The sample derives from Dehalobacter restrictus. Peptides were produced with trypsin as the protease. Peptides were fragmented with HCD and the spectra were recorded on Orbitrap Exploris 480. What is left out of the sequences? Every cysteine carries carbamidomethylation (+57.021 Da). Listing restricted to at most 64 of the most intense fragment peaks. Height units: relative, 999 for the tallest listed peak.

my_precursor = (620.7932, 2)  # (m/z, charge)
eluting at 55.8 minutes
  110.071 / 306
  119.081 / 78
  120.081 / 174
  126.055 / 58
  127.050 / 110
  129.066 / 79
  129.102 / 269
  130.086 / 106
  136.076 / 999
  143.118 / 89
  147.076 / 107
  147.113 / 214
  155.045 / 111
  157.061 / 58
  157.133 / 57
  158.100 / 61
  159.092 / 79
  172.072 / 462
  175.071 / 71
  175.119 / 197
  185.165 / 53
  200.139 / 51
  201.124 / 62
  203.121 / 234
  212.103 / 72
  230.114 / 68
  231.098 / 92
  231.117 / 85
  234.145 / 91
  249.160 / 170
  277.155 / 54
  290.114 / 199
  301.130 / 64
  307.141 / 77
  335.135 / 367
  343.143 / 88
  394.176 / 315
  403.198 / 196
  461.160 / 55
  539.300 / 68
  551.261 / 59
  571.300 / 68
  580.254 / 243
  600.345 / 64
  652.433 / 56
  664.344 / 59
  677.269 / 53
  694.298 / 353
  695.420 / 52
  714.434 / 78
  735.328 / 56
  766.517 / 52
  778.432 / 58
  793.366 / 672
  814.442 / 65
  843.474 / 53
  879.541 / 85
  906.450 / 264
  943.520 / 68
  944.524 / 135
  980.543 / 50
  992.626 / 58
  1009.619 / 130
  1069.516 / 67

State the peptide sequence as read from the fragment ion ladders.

Given a precursor m/z of 620.7932 and a charge of 2+, the neutral mass equals 1239.572 Da.

The y series goes from the C-terminus, and its starting value is water plus a proton (19.018):
y1 147.113: +128.095 = K
y2 234.145: +87.032 = S
y3 394.176: +160.031 = C(+57.02)
y4 580.254: +186.078 = W
y5 694.298: +114.044 = N
y6 793.366: +99.068 = V
y7 906.450: +113.084 = L/I
y8 1069.516: +163.066 = Y
Taking the last y ion from MH+ leaves 171.06 = possibly G + N (order not shown)

b ladder, read from the N-terminal end, beginning with a proton (1.007):
b2 172.072: +171.065 = possibly G + N (order not shown)
b3 335.135: +163.063 = Y

That gives [171.065]YLVNWCSK; these steps do not settle the rest. Read L as L or I.

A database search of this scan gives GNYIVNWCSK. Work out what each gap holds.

- GN: calculated 171.064, observed 171.065
Whole peptide: calculated 1239.571 Da, measured 1239.572.

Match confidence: 99%
Ions assigned: 147.113 = y1 | 234.145 = y2 | 394.176 = y3 | 580.254 = y4 | 694.298 = y5 | 793.366 = y6 | 906.450 = y7 | 1069.516 = y8 | 172.072 = b2 | 335.135 = b3 | 129.102 = y1-H2O | 130.086 = y1-NH3 | 677.269 = y5-NH3 | 155.045 = b2-NH3 | 307.141 = a3 | 249.160 = int(YI-CO) | 277.155 = int(YI) | 301.130 = int(NW) | 461.160 = int(NWC) | 136.076 = imm Y | 159.092 = imm W